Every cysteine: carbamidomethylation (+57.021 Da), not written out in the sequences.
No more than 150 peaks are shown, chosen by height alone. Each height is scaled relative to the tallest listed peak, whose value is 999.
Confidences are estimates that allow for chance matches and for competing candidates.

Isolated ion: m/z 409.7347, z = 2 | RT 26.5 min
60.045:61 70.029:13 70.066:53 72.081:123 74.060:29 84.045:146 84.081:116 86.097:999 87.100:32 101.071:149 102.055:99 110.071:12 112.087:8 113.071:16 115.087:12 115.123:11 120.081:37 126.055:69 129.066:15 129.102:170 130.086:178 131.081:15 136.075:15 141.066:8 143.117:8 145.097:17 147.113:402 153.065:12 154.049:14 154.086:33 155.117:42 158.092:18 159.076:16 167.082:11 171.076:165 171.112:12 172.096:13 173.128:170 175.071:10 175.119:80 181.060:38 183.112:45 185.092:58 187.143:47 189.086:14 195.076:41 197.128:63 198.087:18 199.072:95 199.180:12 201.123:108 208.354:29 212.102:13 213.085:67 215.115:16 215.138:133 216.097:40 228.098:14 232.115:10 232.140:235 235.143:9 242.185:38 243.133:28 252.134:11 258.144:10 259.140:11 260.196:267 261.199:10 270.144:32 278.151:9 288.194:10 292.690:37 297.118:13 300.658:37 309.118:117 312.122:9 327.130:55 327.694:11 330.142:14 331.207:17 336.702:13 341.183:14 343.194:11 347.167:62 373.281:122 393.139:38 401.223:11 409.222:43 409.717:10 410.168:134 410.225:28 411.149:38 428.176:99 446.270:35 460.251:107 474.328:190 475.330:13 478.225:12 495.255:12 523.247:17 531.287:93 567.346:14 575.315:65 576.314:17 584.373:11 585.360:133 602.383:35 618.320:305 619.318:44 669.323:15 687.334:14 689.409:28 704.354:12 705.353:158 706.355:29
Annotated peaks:
147.11	y1+
260.20	y2+
373.28	y3+
474.33	y4+
602.38	y5+
129.10	y1-H2O+
130.09	y1-NH3+
242.19	y2-H2O+
584.37	y5-H2O+
585.36	y5-NH3+
292.69	y5-H2O++
336.70	y6-NH3++
199.07	b2-H2O+
327.13	b3-H2O+
428.18	b4-H2O+
102.06	a1+
189.09	a2+
401.22	parent-NH3++
187.14	int TL-CO
197.13	int TL-H2O
198.09	int SQ-H2O
215.14	int TL
216.10	int SQ
343.19	int QTL
60.05	Imm-S
74.06	Imm-T
84.05	Imm-E-H2O
84.08	Imm-K-NH3
86.10	Imm-L/I
101.07	Imm-Q
87.10	Imm-L/I isotope
261.20	y2+ isotope
475.33	y4+ isotope
Best match: ESQTLLK, probability 99%
Mods: none
Formula: C35H63N9O13
Calculated mass: 817.4545 Da
Precursor error: +0.4 ppm
Source protein: Beta-glucosidase (RAM_38915, A0A9R0P4S3)
Taxon: Amycolatopsis mediterranei
Order not fixed by the main ion series: E1-S2
Apparently also in the isolation window: LSSALDGR (2+), giving y1+ 175.12, b2+ 201.12, y2+ 232.14, y3+ 347.17, y4+ 460.25, y5+ 531.29, y6+ 618.32, y7+ 705.35

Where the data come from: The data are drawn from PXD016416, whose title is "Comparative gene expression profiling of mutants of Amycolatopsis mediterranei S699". Organism: Amycolatopsis mediterranei S699. The protein sample was treated with trypsin for digestion. MS instrument: Q Exactive.